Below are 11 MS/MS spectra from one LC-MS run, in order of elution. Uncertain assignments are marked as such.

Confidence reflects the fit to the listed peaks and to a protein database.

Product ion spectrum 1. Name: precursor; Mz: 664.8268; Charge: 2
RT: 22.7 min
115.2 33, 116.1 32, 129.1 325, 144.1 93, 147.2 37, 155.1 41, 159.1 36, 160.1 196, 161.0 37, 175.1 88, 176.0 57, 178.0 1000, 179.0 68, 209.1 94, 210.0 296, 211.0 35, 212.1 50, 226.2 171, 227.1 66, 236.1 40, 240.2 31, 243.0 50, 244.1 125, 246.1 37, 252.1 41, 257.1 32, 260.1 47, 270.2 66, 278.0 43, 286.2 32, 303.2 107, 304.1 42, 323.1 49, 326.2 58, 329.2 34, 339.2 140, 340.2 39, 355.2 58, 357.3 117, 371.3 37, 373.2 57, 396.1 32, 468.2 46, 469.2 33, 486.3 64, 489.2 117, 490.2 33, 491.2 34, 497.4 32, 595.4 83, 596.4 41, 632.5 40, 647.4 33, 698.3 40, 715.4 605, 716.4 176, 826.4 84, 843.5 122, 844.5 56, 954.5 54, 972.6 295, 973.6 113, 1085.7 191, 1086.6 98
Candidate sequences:
1) DKLEQPEGEQR (prob. 99%)
Mass error: +1.7 ppm; Measured neutral mass: 1327.639 Da
Marked peaks:
175.1 y1+
226.2 b2-H2O+
244.1 b2+
286.2 y2-NH3+
303.2 y2+
329.2 a3+
339.2 b3-H2O+
357.3 b3+
468.2 b4-H2O+
486.3 b4+
489.2 y4+
490.2 y4+ iso1
698.3 y6-NH3+
715.4 y6+
716.4 y6+ iso1
826.4 y7-NH3+
843.5 y7+
844.5 y7+ iso1
954.5 y8-H2O+
972.6 y8+
973.6 y8+ iso1
1085.7 y9+
1086.6 y9+ iso1

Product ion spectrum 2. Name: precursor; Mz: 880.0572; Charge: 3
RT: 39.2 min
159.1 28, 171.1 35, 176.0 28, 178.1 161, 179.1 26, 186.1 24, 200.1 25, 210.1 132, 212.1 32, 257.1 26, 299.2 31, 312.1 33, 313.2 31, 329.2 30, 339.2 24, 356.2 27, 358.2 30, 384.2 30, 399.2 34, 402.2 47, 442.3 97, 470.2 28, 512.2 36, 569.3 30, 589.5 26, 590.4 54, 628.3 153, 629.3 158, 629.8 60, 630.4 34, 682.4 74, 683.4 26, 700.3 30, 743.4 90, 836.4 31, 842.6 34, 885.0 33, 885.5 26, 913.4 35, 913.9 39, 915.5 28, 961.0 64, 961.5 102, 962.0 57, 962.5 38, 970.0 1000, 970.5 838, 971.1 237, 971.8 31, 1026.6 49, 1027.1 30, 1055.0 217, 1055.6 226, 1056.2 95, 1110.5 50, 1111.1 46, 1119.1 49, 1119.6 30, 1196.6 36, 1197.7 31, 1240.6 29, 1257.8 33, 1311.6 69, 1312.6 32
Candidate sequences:
1) C[Carbamidomethyl]IKKYYDGWLIC[Carbamidomethyl]EEPTC[Carbamidomethyl]C[Carbamidomethyl]SR (prob. 90%)
Mass error: +0.5 ppm; Measured neutral mass: 2637.150 Da
Marked peaks:
159.1 imm W
384.2 b3-H2O+
402.2 b3+
512.2 b4-H2O+
1055.0 y16++
1119.1 y17++
1196.6 b9-H2O+
1197.7 b9-H2O+ iso1
1311.6 y10+
1312.6 y10+ iso1

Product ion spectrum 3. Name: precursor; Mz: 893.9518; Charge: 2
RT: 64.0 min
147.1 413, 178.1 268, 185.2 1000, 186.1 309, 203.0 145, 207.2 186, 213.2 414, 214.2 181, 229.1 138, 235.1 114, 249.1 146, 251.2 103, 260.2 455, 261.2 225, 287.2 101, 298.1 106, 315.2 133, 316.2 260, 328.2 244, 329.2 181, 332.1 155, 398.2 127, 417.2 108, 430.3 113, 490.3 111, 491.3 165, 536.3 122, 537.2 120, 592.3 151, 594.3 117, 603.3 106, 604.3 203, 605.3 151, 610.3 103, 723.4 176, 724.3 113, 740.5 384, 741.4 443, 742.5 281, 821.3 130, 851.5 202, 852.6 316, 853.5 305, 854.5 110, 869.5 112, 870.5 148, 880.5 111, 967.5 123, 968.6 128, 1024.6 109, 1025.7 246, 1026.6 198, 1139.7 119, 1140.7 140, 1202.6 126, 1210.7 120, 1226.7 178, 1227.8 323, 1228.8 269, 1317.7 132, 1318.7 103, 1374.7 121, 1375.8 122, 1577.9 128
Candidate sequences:
1) VLDSFSNGVQHLDDLK (prob. 75%)
2) VLNSFSDGVQHLDDLK (prob. 15%)
Measured neutral mass: 1785.889 Da
Marked peaks under the best match:
147.1 y1+
185.2 a2+
213.2 b2+
260.2 y2+
328.2 b3+
398.2 b4-NH3+
490.3 y4+
603.3 y5+
723.4 y6-NH3+
740.5 y6+
851.5 y7-NH3+
967.5 y8+
1024.6 y9+

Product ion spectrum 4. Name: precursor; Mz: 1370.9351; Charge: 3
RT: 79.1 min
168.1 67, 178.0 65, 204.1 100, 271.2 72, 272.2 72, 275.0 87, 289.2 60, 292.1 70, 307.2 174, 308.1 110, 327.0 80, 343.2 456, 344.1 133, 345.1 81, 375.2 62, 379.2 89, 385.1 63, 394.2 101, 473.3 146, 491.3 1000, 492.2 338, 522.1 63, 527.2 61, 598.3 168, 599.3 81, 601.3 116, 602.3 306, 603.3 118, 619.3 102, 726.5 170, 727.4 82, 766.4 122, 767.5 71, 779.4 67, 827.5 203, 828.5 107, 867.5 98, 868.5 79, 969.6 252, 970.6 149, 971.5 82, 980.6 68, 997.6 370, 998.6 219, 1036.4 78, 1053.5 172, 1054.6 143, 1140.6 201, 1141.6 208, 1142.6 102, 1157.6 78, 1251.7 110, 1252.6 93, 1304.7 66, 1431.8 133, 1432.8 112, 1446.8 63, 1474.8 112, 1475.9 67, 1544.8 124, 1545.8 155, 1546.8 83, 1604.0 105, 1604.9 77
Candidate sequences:
1) RADPSAQTGIC[Carbamidomethyl]M[Oxidation]AVEGDNC[Carbamidomethyl]VFDGVIYQSGETFQPSC[Carbamidomethyl]K (prob. 99%)
Mass error: -0.7 ppm; Measured neutral mass: 4109.783 Da
Marked peaks:
289.2 y2-H2O+
307.2 y2+
343.2 b3+
394.2 y3+
473.3 y4-H2O+
491.3 y4+
492.2 y4+ iso1
598.3 b6+
599.3 b6+ iso1
601.3 y5-H2O+
602.3 y5-NH3+
603.3 y5-NH3+ iso1
619.3 y5+
726.5 b7+
727.4 b7+ iso1
766.4 y6+
767.5 y6+ iso1
827.5 b8+
828.5 b8+ iso1
867.5 y7+
969.6 a10+
980.6 b10-NH3+
997.6 b10+
998.6 b10+ iso1
1036.4 y9-NH3+
1053.5 y9+
1054.6 y9+ iso1
1140.6 y10+
1157.6 b11+
1251.7 y11-NH3+
1252.6 y11-NH3+ iso1
1304.7 b12+
1431.8 y12+
1432.8 y12+ iso1
1446.8 a14+
1474.8 b14+
1475.9 b14+ iso1
1544.8 y13+

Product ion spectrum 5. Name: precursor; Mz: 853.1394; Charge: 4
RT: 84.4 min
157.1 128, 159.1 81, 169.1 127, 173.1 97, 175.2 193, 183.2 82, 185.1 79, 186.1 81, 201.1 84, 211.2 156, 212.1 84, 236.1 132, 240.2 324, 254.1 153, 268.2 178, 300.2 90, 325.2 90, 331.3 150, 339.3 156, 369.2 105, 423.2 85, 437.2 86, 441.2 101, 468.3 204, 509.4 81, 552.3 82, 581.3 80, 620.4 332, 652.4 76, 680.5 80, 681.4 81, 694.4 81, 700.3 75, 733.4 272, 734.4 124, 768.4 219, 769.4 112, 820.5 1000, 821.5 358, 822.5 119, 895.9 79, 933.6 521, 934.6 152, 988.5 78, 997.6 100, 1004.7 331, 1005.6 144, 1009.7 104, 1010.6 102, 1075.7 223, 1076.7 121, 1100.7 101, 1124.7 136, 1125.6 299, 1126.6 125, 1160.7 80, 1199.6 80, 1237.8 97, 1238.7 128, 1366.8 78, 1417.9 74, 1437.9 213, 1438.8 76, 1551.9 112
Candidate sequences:
1) SDPVGDLAHC[Carbamidomethyl]FYSGTVNGDPSSAAALSLC[Carbamidomethyl]EGVR (prob. 90%)
Mass error: -1.9 ppm; Measured neutral mass: 3408.528 Da
Marked peaks:
175.2 y1+ or a2+
185.1 b2-H2O+
300.2 b3+
331.3 y3+
620.4 y5+
733.4 y6+
734.4 y6+ iso1
820.5 y7+
821.5 y7+ iso1
933.6 y8+
934.6 y8+ iso1
1004.7 y9+
1005.6 y9+ iso1
1075.7 y10+
1076.7 y10+ iso1
1199.6 b11+
1417.9 y14+

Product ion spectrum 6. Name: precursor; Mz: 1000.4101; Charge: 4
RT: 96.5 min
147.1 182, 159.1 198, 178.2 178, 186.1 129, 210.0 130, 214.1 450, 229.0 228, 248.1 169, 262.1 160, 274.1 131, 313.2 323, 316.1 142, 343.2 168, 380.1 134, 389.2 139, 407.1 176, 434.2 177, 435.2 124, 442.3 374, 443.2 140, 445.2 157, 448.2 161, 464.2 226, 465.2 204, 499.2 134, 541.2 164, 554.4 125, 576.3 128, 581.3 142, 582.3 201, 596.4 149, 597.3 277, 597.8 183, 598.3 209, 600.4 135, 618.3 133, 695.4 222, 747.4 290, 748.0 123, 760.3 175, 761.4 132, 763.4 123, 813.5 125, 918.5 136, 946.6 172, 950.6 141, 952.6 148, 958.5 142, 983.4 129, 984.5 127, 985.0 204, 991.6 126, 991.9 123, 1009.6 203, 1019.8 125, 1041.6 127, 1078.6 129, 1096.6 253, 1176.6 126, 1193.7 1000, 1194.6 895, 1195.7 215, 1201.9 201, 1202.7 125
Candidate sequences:
1) VNVEVSAEDMLTC[Carbamidomethyl]C[Carbamidomethyl]GSEC[Carbamidomethyl]GDGC[Carbamidomethyl]NGGFPSGAWNFWTK (prob. 90%)
Mass error: +0.1 ppm; Measured neutral mass: 3997.611 Da
Marked peaks:
147.1 y1+
159.1 imm W
186.1 a2+
214.1 b2+
248.1 y2+
313.2 b3+
434.2 y3+
442.3 b4+
443.2 b4+ iso1
581.3 y4+
597.3 y10++
600.4 a6+
695.4 y5+
952.6 y7+
1009.6 y8+
1096.6 y9+
1176.6 y10-NH3+
1193.7 y10+
1194.6 y10+ iso1

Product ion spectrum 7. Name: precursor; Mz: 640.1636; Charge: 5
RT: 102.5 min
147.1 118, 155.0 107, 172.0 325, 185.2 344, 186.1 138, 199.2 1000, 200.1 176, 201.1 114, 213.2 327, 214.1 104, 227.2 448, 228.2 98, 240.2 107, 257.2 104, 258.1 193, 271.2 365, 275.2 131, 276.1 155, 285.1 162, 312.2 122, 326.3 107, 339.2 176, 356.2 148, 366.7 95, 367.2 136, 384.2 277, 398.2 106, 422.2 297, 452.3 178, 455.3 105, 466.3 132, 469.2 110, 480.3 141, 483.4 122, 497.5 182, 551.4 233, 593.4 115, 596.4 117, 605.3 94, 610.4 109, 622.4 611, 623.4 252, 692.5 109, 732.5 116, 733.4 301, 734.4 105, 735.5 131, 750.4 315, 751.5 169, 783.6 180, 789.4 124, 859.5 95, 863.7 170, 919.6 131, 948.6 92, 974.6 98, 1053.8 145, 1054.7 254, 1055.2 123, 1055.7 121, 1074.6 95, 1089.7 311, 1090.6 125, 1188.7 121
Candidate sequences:
1) LLGNVLVIVLARHFGKEFTPELQAEFQK (prob. 99%)
Mass error: +0.2 ppm; Measured neutral mass: 3195.782 Da
Marked peaks:
147.1 y1+
199.2 a2+
227.2 b2+
257.2 y2-H2O+
258.1 y2-NH3+
275.2 y2+
398.2 b4+
422.2 y3+
480.3 b5-NH3+
497.5 b5+
551.4 y4+
593.4 b6-NH3+
605.3 y5-NH3+
610.4 b6+
622.4 y5+
623.4 y5+ iso1
732.5 y6-H2O+
750.4 y6+
751.5 y6+ iso1
859.5 b23+++
863.7 y7+
974.6 y8-H2O+
1054.7 b19++
1089.7 y9+
1090.6 y9+ iso1

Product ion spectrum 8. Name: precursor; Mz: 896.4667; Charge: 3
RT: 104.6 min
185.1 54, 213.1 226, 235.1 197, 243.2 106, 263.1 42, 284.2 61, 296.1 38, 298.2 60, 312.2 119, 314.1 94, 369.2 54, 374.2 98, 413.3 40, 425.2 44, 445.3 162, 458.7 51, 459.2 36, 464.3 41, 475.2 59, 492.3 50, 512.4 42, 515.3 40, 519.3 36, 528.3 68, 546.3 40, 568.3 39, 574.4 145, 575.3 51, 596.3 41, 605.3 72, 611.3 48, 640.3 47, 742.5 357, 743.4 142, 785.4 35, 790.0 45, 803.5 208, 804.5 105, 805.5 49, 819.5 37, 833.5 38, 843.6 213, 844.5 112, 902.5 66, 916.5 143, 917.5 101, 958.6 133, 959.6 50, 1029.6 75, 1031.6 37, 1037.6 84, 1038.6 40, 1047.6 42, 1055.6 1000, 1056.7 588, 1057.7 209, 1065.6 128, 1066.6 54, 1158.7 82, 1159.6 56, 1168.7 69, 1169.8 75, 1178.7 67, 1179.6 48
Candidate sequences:
1) DFPDVLSGAYIIEVIPDTPAEAGGLK (prob. 70%)
2) DFPDVISGAYIIEVIPDTPAEAGGLK (prob. 30%)
Measured neutral mass: 2686.378 Da
Marked peaks under the best match:
235.1 a2+
243.2 y2-NH3+
263.1 b2+
374.2 y4+
445.3 y5+
475.2 b4+
574.4 y6+ or b5+
742.5 y8+
743.4 y8+ iso1
843.6 y9+
844.5 y9+ iso1
902.5 b9+
958.6 y10+
959.6 y10+ iso1
1037.6 y11-H2O+ or a10+
1047.6 b10-H2O+
1055.6 y11+
1056.7 y11+ iso1
1065.6 b10+
1066.6 b10+ iso1
1168.7 y12+
1178.7 b11+
1179.6 b11+ iso1

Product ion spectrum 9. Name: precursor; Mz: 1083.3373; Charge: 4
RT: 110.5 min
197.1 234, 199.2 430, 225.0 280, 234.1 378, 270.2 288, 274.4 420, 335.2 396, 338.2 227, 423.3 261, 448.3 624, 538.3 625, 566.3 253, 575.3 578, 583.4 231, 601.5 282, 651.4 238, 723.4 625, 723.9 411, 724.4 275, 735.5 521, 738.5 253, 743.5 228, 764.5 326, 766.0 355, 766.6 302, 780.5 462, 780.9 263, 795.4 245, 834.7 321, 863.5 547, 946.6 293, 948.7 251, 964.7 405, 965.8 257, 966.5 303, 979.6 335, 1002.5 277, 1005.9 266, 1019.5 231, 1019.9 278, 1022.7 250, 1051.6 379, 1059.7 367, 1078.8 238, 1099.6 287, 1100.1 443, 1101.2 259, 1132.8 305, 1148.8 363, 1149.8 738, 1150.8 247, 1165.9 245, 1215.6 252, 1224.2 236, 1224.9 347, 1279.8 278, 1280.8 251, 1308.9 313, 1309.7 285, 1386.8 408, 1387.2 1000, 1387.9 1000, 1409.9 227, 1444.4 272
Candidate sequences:
1) LLSHSLLVTLAC[Carbamidomethyl]HLPNDFTPAVHASLDKFLANVSTVLTSK (prob. 99%)
Mass error: +0.1 ppm; Measured neutral mass: 4329.320 Da
Marked peaks:
199.2 a2+
234.1 y2+
274.4 y5++
335.2 y3+
423.3 a4+ or b8-H2O++
448.3 y4+
538.3 b5+
651.4 b6+
723.4 b13++
735.5 y7+
764.5 b7+
834.7 y8+
863.5 b8+
946.6 b9-H2O+
948.7 y9+
964.7 b9+
965.8 b9+ iso1
1019.5 y10+
1078.8 parent-H2O++++
1099.6 y21++
1132.8 y11+
1148.8 b11+
1279.8 y12+
1280.8 y12+ iso1
1386.8 y26++

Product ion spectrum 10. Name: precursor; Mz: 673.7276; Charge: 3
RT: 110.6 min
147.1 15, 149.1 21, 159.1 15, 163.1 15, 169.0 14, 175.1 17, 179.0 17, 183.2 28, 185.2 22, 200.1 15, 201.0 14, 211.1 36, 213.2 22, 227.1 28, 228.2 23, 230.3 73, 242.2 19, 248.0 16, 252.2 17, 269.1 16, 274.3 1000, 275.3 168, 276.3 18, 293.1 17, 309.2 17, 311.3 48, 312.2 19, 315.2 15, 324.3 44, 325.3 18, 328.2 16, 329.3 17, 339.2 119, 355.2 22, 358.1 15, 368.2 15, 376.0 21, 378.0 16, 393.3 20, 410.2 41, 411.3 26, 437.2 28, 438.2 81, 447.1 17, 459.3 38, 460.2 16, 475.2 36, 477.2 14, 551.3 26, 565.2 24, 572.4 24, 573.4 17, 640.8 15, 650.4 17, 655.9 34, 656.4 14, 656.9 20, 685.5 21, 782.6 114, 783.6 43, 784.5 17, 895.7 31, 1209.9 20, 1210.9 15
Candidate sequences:
1) [Gln->pyro-Glu]-QNLVLVC[Carbamidomethyl]SQVLPLLLQAK (prob. 99%)
Mass error: +0.6 ppm; Measured neutral mass: 2018.161 Da
Marked peaks:
230.3 y4++
311.3 a3+
339.2 b3+
410.2 a4+
438.2 b4+
459.3 y4+
460.2 y4+ iso1
551.3 b5+
572.4 y5+
782.6 y7+
783.6 y7+ iso1
895.7 y8+
1209.9 y11+
1210.9 y11+ iso1

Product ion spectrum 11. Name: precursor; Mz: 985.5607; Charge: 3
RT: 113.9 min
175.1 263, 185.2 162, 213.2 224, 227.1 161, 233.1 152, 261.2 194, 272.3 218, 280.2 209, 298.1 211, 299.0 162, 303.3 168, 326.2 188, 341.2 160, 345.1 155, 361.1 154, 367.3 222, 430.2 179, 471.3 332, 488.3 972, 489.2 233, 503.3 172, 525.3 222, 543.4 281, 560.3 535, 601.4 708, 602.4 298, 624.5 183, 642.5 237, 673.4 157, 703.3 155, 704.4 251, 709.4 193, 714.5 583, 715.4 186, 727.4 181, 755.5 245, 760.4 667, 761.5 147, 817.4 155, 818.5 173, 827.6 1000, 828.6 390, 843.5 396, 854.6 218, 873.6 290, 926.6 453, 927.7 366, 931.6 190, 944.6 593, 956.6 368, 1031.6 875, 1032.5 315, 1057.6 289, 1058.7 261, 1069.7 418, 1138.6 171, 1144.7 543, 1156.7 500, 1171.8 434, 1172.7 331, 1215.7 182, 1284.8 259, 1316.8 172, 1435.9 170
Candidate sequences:
1) VISTQILVLPYVSQELNMVILLPSER (prob. 99%)
Mass error: +1.4 ppm; Measured neutral mass: 2953.660 Da
Marked peaks:
175.1 y1+
185.2 a2+
213.2 b2+
272.3 a3+
488.3 y4+
489.2 y4+ iso1
601.4 y5+
602.4 y5+ iso1
624.5 b6-H2O+
642.5 b6+
714.5 y6+
715.4 y6+ iso1
755.5 b7+
827.6 y7+
828.6 y7+ iso1
854.6 b8+
926.6 y8+
1057.6 y9+
1171.8 y10+
1172.7 y10+ iso1
1284.8 y11+

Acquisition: Proteins were proteolysed with trypsin. MS/MS fragmentation: HCD. Fragment m/z values are accurate only to about 0.5.